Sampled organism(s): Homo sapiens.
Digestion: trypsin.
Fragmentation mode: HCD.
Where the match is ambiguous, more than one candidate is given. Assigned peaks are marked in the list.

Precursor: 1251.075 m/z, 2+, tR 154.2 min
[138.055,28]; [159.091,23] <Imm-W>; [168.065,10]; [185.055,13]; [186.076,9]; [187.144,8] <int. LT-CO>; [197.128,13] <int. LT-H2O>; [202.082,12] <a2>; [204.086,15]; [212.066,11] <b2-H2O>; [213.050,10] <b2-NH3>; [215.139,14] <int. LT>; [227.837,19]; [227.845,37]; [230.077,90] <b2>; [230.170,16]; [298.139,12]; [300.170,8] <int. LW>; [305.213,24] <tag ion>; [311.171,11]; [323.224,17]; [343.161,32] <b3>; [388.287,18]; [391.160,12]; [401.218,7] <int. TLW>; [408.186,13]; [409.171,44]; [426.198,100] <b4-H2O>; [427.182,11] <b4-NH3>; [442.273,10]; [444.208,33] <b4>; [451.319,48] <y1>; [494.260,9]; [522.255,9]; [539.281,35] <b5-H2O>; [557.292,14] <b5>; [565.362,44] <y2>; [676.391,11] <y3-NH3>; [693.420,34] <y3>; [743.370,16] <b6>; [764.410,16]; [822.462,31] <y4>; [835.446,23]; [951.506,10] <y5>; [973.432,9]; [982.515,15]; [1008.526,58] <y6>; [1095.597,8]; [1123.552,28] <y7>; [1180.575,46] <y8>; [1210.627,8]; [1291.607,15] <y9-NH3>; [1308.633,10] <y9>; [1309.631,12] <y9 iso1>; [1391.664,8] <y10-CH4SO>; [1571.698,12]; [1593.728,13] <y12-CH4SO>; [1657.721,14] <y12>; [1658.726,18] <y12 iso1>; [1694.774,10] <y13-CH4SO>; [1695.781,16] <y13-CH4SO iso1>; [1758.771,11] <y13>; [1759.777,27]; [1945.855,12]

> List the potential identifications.
DNLTLWTSDM(+15.99)QGDGEEQNK(+304.21) [confident]

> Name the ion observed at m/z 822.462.
m/z 822.462 is identified as y4, representing the last 4 residues (EQNK), charge 1+.